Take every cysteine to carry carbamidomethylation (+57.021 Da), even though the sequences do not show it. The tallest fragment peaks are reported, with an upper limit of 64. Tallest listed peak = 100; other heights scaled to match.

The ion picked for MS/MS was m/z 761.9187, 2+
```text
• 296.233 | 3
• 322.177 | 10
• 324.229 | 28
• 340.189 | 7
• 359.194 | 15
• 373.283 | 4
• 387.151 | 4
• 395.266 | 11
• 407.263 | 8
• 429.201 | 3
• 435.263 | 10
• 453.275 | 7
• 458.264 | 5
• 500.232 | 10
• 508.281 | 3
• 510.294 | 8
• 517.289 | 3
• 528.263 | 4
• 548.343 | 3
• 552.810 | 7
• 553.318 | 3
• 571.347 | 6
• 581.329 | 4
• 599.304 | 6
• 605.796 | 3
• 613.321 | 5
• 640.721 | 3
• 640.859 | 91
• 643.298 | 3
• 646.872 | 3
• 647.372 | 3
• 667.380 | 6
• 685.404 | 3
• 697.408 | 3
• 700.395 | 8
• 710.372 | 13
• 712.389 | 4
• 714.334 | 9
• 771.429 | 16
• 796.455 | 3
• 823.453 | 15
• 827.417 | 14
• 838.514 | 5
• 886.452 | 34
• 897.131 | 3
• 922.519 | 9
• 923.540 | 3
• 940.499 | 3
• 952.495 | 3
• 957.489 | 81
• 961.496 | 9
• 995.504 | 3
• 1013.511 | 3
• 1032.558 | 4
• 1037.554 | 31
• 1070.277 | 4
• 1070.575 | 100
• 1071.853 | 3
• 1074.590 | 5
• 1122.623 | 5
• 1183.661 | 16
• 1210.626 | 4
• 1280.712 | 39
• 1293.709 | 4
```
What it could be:
#1 EIPIIADAELVDPK: 0.99
Mods: none | Calculated monoisotopic mass: 1521.8290 Da | Bond coverage: 11 of 13 | From protein: Valine--tRNA ligase (valS, Q1D3Z2) | Protein's organism: Myxococcus xanthus | Residues the ladder does not order: D12-K14
Explained peaks: y10 1070.575 | y12++ 640.859 | y9 957.489 | y12 1280.712 | y8 886.452 | internal-IPI 324.229 | y11 1183.661 | y7 771.429 | y3 359.194 | b8 823.453 | internal-PIIA 395.266 | b4-H2O 435.263 | b3-H2O 322.177 | internal-PIIAD 510.294 | y6 700.395 | b3 340.189 | b4 453.275 | y5 571.347 | y4 458.264 | internal-PIIADA 581.329 | internal-ADAE 387.151 | b5-H2O 548.343 | internal-DAEL 429.201 | y13++ 697.408 | b9 952.495

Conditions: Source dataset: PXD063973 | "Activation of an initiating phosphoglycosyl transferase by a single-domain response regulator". Material from Myxococcus xanthus DK 1622 was analysed. Recorded for this sample: strain: DK1622 background; material: cells. Proteolytic enzyme: trypsin. Spectra were acquired by HCD fragmentation; the instrument was Orbitrap Exploris 480.